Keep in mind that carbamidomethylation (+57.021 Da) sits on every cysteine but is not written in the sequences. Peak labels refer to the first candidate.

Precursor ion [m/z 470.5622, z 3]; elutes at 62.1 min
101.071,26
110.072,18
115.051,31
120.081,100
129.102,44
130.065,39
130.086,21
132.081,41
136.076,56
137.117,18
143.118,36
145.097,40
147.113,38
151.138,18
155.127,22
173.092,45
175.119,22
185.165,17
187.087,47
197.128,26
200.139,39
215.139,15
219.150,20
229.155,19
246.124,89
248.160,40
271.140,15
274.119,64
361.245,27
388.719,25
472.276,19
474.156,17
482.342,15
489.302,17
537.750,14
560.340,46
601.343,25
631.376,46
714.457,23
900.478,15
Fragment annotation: 147.113 y1, 248.160 y2, 361.245 y3, 489.302 y4, 560.340 y5, 631.376 y6, 274.119 b2, 129.102 y1-H2O, 130.086 y1-NH3, 472.276 y4-NH3, 900.478 y9-CH4SO, 246.124 a2, 271.140 int(AAQ), 101.071 immonium Q
Assignment: SWTAADM[Oxidation]AAQITK 99%
Modified residues: oxidation on M7
Elemental formula: C60H96N16O21S

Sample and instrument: The material is from Homo sapiens. Conditions of this sample: strain: Kit225; material: T-cells; silac mix: unstimulated (light), IL-2 5 min (medium), IL-15 5 min (heavy); method: triple SILAC, Q Exactive; extract: phosphotyrosine immunoprecipitation. Proteolytic enzyme: trypsin. MS2 fragmentation method: HCD.